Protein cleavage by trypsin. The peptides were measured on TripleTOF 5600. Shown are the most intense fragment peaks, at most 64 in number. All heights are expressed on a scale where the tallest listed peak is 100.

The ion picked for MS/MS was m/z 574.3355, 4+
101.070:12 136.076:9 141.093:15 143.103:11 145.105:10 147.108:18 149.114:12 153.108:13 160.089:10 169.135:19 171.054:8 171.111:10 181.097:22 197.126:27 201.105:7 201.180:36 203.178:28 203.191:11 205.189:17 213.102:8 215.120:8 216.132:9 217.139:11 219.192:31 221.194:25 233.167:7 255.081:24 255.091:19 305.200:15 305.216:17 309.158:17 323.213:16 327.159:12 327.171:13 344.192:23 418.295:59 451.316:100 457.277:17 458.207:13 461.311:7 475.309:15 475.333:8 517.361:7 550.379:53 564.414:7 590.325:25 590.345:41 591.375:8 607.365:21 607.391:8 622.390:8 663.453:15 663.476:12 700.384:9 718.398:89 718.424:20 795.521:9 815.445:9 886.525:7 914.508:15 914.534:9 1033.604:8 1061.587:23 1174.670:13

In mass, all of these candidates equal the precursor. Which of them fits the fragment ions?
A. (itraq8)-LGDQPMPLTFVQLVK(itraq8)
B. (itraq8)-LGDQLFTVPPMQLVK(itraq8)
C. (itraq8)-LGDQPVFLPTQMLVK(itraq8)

Answer C: (itraq8)-LGDQPVFLPTQMLVK(itraq8). b and y ions matched in the spectrum: 8 for A, 7 for B and 11 for C.

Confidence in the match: almost certain, 99%
Assignments: y1 at 451.316 | y2 at 550.379 | y3 at 663.476 | b1 at 418.295 | b2 at 475.309 | b3 at 590.345 | b4 at 718.398 | b5 at 815.445 | b6 at 914.534 | b7 at 1061.587 | b8 at 1174.670 | b4-H2O at 700.384 | a6 at 886.525 | int. PVF at 344.192 | int. PVFL at 457.277 | int. PTQM at 458.207 | immonium Q at 101.070